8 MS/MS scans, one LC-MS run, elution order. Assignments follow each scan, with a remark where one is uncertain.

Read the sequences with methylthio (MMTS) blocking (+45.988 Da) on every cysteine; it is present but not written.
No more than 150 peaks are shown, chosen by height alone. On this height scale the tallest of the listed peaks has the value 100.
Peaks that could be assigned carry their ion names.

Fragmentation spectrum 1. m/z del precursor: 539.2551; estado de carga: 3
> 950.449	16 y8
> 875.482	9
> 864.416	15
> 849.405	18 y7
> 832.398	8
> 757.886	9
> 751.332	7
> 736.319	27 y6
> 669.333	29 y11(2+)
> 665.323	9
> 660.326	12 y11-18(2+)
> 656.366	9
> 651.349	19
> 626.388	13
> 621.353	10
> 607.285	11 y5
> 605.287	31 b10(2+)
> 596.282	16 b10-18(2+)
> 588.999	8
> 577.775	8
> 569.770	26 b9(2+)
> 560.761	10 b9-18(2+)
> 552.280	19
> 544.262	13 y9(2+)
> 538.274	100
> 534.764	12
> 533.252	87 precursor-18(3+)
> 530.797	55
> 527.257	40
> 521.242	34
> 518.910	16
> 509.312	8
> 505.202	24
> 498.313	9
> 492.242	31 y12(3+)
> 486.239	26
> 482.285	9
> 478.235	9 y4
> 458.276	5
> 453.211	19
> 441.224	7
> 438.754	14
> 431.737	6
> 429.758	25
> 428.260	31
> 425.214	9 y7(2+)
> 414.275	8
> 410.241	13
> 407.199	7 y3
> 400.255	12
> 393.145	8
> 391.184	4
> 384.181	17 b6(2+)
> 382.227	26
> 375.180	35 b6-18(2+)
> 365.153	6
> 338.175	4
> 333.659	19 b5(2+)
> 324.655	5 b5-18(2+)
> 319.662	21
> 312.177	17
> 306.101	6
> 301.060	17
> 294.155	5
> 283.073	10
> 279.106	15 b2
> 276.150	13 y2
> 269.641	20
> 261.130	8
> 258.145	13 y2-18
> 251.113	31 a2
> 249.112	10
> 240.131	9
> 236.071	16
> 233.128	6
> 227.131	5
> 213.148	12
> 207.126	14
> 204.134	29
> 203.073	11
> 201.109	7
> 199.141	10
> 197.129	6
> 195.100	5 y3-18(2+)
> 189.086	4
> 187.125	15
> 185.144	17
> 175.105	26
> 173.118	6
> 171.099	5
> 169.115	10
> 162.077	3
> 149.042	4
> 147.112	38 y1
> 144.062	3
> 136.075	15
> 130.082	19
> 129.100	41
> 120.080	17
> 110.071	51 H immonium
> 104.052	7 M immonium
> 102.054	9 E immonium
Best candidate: (+26.02)-DHHLHTLEEAMEK (low, 55%)

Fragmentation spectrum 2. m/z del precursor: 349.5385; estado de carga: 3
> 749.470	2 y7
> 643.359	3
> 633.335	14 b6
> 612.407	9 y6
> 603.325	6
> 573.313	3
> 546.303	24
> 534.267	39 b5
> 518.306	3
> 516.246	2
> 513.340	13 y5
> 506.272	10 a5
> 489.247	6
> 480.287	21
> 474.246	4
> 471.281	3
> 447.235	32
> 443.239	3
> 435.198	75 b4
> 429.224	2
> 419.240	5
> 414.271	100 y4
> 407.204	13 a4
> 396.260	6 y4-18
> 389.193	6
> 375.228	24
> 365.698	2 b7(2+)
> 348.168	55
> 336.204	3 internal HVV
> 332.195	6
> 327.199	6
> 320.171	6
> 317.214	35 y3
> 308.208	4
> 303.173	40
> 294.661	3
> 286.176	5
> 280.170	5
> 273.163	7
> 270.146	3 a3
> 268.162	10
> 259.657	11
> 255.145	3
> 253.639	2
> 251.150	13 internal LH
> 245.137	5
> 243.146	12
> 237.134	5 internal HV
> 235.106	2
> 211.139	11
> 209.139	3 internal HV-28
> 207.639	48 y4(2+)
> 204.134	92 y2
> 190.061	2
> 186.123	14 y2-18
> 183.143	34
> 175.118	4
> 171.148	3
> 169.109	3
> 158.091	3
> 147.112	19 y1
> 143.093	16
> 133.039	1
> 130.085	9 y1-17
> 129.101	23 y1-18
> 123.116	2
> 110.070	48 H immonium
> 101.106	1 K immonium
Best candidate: D(-18.01)SLHVVPLGK (very low, 30%); or D(-18.01)SLHVVPIGK (very low, 30%); or DS(-18.01)LHVVPLGK (very low, 25%)

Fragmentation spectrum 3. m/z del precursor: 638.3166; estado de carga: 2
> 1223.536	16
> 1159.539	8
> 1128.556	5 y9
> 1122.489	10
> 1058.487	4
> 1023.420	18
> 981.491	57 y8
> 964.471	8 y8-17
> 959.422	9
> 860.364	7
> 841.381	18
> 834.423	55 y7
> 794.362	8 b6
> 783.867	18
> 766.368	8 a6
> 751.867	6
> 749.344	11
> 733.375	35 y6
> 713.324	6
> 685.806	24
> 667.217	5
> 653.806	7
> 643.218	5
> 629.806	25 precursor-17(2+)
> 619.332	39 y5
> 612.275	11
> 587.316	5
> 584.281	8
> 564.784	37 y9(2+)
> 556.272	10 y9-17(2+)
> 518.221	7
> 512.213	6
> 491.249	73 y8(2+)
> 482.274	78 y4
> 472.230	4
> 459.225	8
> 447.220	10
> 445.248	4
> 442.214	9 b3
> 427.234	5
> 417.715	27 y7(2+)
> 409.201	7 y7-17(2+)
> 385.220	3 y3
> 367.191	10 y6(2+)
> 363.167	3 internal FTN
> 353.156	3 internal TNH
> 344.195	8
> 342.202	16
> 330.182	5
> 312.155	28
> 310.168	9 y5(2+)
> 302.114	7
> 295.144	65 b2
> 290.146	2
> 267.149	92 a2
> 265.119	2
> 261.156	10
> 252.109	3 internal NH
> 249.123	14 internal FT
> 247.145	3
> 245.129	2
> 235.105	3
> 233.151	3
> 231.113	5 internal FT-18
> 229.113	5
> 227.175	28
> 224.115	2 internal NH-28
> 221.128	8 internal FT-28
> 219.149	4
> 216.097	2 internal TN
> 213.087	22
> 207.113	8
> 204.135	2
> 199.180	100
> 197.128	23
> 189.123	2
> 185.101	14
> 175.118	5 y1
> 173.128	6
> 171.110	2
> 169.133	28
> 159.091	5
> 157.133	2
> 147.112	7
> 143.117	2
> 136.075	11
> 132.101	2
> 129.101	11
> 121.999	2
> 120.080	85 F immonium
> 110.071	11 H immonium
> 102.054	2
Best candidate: FFFTNHPD(-18.01)LR (high, 85%)
Precursor mass error: -0.8 ppm | Protein match: GLOBIN domain-containing protein (HPBE_LOCUS208, A0A183F277)

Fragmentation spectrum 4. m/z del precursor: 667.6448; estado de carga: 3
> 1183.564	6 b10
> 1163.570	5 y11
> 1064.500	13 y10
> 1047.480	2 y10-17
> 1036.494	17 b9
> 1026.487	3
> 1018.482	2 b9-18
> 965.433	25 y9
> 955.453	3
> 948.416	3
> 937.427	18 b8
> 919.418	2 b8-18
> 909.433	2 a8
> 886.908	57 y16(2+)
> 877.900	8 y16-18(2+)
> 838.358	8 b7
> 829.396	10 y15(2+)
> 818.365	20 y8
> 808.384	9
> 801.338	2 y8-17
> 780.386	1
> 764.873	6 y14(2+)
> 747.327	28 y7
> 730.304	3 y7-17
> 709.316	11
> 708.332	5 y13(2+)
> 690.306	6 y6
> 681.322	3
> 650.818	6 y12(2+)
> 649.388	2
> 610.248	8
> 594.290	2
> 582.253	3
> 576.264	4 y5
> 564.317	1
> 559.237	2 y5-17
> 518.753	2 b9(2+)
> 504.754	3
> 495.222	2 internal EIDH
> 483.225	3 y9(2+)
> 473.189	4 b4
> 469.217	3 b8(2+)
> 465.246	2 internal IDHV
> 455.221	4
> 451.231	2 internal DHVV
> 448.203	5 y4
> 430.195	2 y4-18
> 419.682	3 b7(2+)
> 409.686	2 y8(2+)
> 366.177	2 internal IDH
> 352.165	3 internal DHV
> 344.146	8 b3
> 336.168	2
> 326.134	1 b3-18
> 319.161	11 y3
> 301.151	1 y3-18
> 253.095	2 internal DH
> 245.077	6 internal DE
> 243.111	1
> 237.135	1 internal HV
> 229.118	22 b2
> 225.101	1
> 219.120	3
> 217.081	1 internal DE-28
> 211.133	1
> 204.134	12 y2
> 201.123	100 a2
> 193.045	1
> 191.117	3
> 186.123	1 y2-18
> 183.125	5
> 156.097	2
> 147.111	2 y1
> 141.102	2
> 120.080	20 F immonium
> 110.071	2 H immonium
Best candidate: DLDEIDHVVFAGNQEN(+0.98)GK (very high, 99%)
Precursor mass error: +0.1 ppm | Protein match: Oncosphere protein (HPBE_LOCUS290, A0A183F2E3)

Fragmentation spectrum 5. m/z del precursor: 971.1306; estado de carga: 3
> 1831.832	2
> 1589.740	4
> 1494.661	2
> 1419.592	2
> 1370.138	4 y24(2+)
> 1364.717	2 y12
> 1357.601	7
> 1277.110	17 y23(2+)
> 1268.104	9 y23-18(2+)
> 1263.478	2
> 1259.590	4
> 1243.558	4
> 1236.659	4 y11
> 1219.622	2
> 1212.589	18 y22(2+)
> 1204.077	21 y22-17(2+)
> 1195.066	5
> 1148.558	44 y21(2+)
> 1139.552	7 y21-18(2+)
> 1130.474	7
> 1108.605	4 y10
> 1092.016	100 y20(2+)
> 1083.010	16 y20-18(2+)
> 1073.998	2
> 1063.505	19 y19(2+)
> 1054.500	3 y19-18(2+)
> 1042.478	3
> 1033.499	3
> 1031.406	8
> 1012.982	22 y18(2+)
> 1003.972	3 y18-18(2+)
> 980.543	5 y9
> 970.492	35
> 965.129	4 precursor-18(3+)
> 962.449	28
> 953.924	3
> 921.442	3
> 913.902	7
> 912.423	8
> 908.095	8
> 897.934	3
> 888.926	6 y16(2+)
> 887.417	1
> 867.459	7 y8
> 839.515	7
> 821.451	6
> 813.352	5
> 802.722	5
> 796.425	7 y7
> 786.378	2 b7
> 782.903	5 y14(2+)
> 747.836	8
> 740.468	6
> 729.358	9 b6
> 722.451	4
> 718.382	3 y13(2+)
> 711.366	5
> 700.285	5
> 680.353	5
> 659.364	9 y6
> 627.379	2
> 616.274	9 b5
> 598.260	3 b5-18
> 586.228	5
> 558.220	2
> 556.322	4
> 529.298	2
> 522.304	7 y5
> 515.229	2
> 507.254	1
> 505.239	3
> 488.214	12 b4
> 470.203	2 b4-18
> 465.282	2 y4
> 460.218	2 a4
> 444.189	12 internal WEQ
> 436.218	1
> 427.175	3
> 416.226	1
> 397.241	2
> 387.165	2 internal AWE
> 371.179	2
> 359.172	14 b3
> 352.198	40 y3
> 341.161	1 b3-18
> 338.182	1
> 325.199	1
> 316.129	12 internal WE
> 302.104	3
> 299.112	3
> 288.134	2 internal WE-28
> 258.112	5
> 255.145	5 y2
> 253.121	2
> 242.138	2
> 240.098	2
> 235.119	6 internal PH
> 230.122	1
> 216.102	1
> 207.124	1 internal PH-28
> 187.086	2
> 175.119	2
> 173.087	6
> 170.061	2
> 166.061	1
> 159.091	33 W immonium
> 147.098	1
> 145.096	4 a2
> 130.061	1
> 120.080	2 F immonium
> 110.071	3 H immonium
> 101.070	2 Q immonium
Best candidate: TAWEQLGTTFN(-17.03)DEAQQQLAHHGLPHV (moderate, 75%)

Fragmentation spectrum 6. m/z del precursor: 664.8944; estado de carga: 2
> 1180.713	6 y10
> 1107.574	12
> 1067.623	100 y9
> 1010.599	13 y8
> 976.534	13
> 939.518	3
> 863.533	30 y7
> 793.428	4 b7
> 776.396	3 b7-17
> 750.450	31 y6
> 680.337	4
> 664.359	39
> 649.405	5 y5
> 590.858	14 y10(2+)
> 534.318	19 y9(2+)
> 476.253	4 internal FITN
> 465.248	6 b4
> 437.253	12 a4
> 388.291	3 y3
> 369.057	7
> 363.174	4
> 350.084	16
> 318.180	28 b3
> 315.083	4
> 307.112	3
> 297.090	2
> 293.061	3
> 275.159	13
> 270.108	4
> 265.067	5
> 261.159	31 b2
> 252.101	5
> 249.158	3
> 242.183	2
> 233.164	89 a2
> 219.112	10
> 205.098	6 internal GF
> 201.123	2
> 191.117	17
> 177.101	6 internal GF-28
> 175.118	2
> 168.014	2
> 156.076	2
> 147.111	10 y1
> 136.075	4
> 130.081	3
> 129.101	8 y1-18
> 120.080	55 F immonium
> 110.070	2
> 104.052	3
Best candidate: FLGFITNFLKK picked at isotope +1 (very high, 99%)
Protein match: glutathione transferase (HPBE_LOCUS24665, A0A183GPP6)

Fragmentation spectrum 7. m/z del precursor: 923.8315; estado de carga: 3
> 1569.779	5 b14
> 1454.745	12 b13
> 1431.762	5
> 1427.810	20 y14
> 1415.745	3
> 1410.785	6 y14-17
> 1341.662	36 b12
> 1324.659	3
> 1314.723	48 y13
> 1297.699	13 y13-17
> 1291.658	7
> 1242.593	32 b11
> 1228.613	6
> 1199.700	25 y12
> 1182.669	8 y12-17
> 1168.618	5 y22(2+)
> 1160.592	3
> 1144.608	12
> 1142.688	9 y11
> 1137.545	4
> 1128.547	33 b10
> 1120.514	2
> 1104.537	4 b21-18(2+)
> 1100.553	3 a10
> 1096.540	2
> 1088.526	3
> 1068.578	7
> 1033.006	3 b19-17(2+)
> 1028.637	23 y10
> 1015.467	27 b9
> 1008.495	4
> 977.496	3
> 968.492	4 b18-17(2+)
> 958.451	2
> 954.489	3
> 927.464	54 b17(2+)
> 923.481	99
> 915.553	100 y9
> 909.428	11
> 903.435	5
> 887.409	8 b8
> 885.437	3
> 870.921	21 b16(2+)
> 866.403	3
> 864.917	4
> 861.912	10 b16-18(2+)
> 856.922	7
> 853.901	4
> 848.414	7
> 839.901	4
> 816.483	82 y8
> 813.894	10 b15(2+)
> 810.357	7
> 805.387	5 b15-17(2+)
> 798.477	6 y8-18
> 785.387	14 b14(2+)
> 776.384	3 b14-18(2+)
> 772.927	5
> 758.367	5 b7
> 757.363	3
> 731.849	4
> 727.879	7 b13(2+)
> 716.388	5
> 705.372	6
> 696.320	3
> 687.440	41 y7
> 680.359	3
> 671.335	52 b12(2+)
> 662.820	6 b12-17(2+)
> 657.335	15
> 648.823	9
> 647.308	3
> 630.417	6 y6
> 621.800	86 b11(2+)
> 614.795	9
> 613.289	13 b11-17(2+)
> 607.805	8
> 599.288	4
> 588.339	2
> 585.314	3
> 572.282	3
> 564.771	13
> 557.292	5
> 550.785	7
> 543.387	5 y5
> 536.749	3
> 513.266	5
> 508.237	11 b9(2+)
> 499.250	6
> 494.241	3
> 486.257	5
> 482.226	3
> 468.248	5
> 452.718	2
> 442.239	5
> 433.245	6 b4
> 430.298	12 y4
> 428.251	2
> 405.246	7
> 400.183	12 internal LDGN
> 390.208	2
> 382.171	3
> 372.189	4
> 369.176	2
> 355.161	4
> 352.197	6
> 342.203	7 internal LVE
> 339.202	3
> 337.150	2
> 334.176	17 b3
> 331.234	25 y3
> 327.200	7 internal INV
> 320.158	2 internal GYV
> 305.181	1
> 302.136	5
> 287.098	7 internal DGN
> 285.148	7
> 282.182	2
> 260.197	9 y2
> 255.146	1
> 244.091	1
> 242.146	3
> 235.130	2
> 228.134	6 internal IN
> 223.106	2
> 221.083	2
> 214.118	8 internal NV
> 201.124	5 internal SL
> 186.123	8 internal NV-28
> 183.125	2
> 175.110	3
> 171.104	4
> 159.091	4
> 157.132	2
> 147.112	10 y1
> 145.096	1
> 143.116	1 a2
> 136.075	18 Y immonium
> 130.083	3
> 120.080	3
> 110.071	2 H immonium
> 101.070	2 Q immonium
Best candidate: LGYVGMHEQINVLDGNLVEGSLVALK picked at isotope +1 (very high, 99%)
Protein match: Sushi domain-containing protein (HPBE_LOCUS16067, A0A3P8E851)

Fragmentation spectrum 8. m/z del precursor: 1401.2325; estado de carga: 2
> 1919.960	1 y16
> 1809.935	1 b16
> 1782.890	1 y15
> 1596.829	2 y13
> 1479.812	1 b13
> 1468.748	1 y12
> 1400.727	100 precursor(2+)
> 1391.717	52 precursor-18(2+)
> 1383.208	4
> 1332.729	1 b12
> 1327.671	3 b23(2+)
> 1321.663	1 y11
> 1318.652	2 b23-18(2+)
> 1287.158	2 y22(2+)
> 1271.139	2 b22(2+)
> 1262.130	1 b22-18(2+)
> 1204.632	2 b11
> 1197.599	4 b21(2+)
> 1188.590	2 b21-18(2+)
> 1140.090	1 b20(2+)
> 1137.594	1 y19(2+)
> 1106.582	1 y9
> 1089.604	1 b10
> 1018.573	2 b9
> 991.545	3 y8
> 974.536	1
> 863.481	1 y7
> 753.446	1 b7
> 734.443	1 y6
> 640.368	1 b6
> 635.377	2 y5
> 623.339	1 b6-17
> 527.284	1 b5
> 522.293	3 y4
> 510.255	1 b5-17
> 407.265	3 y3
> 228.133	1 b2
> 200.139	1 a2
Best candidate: QVIGEILQHADKFNTDQEVLDFLK picked at isotope +1 (very high, 99%)
Protein match: Fatty-acid and retinol-binding protein 1 (HPBE_LOCUS12591, A0A3P8D9C1)

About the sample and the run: Sample organism: Heligmosomoides polygyrus bakeri. The sample: material: excretory-secretory products; time: L4 stage (6 days post infection). Proteins were digested with trypsin. The data come from LTQ Orbitrap Elite.